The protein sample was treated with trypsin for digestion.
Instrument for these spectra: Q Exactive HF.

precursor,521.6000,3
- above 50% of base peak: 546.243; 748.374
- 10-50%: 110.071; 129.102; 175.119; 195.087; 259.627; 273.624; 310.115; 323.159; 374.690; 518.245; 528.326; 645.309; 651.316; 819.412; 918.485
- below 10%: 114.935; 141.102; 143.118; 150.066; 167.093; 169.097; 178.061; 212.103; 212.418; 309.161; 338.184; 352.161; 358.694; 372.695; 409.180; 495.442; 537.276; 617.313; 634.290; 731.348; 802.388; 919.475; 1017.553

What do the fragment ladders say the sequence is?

The precursor ion (m/z 521.6000, charge 3+) has a neutral mass of 1561.778 Da.

The y ladder begins at 19.018 (water plus a proton) and is read from the C-terminus:
y1 175.119: +156.101 = R
y2 338.184: +163.065 = Y
y4 537.276: +199.092 = a gap consistent with A + Q
y5 651.316: +114.040 = N
y6 748.374: +97.058 = P
y7 819.412: +71.038 = A
y8 918.485: +99.073 = V
y9 1017.553: +99.068 = V
How far from the last y ion to MH+? 545.23 = a gap, left open

b series from the N-terminal end, starting value H+ (1.007):
b2 195.087: +194.080 = a gap consistent with G + H
b3 310.115: +115.028 = D
b4 409.180: +99.065 = V
b5 546.243: +137.063 = H
b6 645.309: +99.066 = V

Together the steps give {194.080}DVHVVAPN{199.092}YR, with each open stretch written as its mass.

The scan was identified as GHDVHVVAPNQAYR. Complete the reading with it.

The gap of 194.080 is GH, calculated 194.080.
The gap of 199.092 is QA, calculated 199.096.
Calculated mass 1561.775 Da; observed 1561.778 Da.

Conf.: very strong
Identified fragments: 110.071: immonium H | 141.102: int(AP-CO) | 167.093: a2 | 169.097: int(AP) | 175.119: y1 | 195.087: b2 | 212.103: int(PN) | 273.624: b5 2+ | 310.115: b3 | 323.159: b6 2+ | 338.184: y2 | 352.161: int(HDV) | 372.695: b7 2+ | 374.690: y6 2+ | 409.180: b4 | 518.245: a5 | 537.276: y4 | 546.243: b5 | 617.313: a6 | 634.290: y5-NH3 | 645.309: b6 | 651.316: y5 | 731.348: y6-NH3 | 748.374: y6 | 802.388: y7-NH3 | 819.412: y7 | 918.485: y8 | 1017.553: y9